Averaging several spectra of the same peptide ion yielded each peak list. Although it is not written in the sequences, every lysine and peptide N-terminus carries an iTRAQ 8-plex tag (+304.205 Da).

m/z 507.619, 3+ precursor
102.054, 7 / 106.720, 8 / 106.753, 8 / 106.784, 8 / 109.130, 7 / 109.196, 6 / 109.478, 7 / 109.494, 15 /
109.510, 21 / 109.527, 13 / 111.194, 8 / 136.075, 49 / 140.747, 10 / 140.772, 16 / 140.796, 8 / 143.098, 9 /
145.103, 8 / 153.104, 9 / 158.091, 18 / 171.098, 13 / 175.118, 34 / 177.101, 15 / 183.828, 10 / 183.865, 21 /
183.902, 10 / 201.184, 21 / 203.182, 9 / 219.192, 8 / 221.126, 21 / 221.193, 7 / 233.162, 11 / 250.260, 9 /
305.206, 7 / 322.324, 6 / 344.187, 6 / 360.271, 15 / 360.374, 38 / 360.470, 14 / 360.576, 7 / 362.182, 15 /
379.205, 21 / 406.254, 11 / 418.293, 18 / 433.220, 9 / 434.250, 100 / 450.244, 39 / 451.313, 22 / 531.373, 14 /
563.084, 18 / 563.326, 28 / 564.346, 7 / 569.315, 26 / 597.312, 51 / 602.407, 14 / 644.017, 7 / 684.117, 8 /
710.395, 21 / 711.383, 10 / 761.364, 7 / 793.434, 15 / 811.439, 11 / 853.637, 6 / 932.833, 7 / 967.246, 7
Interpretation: EYLTFLAGFR, probability 0.99
Matched intensity: 46%; Bond coverage: 8 of 9; Protein's organism: Arabidopsis thaliana; Residues whose order the peaks leave open: G8-F9
Fragment matches: 102.054 -> Imm-E | 136.075 -> Imm-Y | 158.091 -> y1-17 | 175.118 -> y1 | 305.206 -> cleaved tag | 362.182 -> y3-17 | 379.205 -> y3 | 406.254 -> a1 | 433.220 -> y4-17 | 434.250 -> b1 | 450.244 -> y4 | 563.326 -> y5 | 569.315 -> a2 | 597.312 -> b2 | 710.395 -> b3 | 793.434 -> b4-18 | 811.439 -> b4

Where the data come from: Sample species: Arabidopsis thaliana. The experiment used HCD for fragmentation.